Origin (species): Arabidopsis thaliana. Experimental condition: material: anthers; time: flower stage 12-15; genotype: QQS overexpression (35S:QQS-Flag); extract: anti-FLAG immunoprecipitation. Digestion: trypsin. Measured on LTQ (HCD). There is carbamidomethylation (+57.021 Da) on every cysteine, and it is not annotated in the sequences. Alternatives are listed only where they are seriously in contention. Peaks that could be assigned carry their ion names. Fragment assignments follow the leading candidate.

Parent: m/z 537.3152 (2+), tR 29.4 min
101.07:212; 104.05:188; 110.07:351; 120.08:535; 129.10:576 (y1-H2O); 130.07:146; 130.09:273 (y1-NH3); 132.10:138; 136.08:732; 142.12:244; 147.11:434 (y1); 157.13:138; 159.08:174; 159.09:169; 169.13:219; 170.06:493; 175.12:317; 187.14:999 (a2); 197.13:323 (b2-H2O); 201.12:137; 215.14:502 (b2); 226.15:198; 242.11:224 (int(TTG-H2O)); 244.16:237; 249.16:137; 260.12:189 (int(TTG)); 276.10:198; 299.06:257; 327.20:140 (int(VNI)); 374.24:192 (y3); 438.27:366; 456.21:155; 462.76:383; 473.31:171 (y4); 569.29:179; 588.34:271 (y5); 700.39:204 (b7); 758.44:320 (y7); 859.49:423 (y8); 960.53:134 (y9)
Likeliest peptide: LTTGIDVNIK
Match confidence: high, 99%
Mods: none; Formula: C47H84N12O16; Theoretical neutral mass: 1072.6128 Da; Mass error: +2.8 ppm; Explained intensity: 46%; Bond coverage: 7 of 9; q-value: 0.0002; Observed mass: 1072.616 Da